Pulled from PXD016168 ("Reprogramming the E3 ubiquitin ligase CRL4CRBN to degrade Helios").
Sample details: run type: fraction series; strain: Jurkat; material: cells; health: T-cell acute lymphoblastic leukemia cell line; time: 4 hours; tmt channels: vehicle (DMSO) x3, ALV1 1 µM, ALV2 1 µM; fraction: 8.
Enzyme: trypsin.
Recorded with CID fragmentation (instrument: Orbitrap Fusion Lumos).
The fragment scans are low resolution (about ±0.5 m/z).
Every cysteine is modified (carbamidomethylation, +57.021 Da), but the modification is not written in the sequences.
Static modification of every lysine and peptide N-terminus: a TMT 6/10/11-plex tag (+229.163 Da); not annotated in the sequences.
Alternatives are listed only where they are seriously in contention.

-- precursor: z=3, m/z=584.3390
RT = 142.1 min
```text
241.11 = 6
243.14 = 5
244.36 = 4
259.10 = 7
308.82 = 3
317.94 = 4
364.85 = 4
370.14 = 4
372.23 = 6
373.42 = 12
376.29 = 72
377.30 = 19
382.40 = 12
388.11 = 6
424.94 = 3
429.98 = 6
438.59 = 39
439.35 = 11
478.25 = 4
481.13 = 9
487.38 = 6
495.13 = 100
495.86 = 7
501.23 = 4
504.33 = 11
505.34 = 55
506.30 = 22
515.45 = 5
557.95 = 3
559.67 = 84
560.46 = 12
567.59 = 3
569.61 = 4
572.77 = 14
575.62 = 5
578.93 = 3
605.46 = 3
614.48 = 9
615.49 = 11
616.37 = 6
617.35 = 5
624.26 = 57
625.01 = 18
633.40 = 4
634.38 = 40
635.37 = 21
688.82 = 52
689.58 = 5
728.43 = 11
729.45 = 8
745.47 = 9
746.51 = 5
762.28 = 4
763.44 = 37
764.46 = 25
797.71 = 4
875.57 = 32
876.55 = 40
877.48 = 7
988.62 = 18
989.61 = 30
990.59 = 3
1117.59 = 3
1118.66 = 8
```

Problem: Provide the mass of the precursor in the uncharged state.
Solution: 1749.995 Da, i.e. (m/z − 1.00728) × 3.

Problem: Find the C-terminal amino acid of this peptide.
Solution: K = lysine.

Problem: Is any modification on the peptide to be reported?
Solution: No, none to report.

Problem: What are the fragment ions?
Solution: b6++ 364.85, y1 376.29, y1 13C 377.30, y4++ 382.40, b7++ 438.59, b8++ 495.13, y2 505.34, y2 13C 506.30, b3 515.45, b9++ 559.67, b4 614.48, b10++ 624.26, y3 634.38, y3 13C 635.37, b11++ 688.82, b6 728.43, y4-H2O 745.47, y4-H2O 13C 746.51, y4 763.44, b7 875.57, y5 876.55, y5 13C 877.48, b8 988.62, b9 1117.59

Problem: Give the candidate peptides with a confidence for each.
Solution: {"ALTVGGFIEEEK": 0.99}

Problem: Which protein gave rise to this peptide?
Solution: RNA-binding protein 27 (RBM27, Q9P2N5), residues 977 to 988.

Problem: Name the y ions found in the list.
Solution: y1, y2, y3, y4 and y5.

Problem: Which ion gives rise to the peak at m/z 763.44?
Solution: m/z 763.44: y4, the last 4 residues (EEEK), charge 1+.